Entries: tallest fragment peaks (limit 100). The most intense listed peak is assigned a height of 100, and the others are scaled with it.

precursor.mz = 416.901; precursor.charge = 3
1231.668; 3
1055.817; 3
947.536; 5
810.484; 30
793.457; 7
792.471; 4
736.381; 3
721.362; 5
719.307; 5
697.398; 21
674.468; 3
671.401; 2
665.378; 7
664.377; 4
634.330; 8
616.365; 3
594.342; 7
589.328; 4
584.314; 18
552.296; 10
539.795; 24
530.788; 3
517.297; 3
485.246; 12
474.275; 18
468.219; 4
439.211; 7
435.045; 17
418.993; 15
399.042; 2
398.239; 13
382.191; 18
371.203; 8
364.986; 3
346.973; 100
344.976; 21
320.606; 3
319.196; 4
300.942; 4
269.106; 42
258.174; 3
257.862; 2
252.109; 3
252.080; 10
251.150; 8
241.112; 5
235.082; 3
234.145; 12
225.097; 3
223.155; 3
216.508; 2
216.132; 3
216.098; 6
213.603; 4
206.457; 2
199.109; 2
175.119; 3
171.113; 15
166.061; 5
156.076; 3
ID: AVMHLLVNHSK, 99%
Chemical formula: C55H93N17O14S
Share of listed intensity explained: 40%
Residues whose order the peaks leave open: S10-K11
Peak labels: b2 = 171.113, y2-H2O = 216.132, y2 = 234.145, y3 = 371.203, int(MHL) = 382.191, b4 = 439.211, y4-NH3 = 468.219, y8^2 = 474.275, y4 = 485.246, y9-H2O^2 = 530.788, y9^2 = 539.795, b5 = 552.296, y5 = 584.314, y10^2 = 589.328, b6 = 665.378, y6 = 697.398, y7-H2O = 792.471, y7-NH3 = 793.457, y7 = 810.484, y8 = 947.536

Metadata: Proteome-wide survey of lysine lactylation in the necrotrophic plant pathogen Botrytis cinerea. Mycelial proteins from a pooled set of cultures were digested, lactylated peptides were enriched with a pan anti-lactyllysine antibody and identified by LC-MS/MS; there is no comparison between conditions. Experimental condition: organism: Botrytis cinerea; strain: B05.10; material: mycelium; genotype: wild type; medium: YEPD; extract: anti-lactyllysine enriched tryptic peptides. The peptides result from digestion with trypsin. Data were collected with HCD fragmentation on Q Exactive HF.